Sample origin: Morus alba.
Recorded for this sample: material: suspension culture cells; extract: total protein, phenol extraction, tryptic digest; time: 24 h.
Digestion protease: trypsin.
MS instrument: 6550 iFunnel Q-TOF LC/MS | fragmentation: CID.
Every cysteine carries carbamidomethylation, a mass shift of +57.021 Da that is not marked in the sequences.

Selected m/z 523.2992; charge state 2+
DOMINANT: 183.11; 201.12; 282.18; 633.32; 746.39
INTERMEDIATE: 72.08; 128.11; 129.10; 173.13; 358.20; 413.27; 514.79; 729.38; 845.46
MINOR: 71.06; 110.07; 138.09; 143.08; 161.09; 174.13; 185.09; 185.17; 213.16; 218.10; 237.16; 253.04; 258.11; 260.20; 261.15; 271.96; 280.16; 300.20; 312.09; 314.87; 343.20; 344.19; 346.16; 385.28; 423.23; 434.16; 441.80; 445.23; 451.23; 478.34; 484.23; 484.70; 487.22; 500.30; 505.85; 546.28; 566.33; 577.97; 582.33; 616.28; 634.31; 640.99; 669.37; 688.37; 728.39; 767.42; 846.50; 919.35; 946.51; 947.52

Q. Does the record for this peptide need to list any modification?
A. None.

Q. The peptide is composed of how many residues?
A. 10 residues.

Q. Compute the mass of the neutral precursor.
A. It is 1044.584 Da, since (m/z − 1.00728) × 2 gives that value.

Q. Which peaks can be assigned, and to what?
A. 261.15 -> y2 +NK | 358.20 -> y3 +P | 445.23 -> y4 +S | 546.28 -> y5 +T | 633.32 -> y6 +S | 746.39 -> y7 +I | 845.46 -> y8 +V | 423.23 -> y8++ | 946.51 -> y9 +T | 201.12 -> b2 +VT | 413.27 -> b4 +VI | 129.10 -> y1-H2O | 616.28 -> y6-NH3 | 728.39 -> y7-H2O | 729.38 -> y7-NH3 | 183.11 -> b2-H2O | 282.18 -> b3-H2O | 767.42 -> b8-H2O | 173.13 -> a2 | 385.28 -> a4 | 72.08 -> immonium V

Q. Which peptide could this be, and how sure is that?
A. VTVISTSPNK - very high, 99%

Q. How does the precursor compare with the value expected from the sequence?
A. From the calculated m/z, 523.2980, an error of +2.2 ppm follows.

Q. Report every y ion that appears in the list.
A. y2, y3, y4, y5, y6, y7, y8 and y9.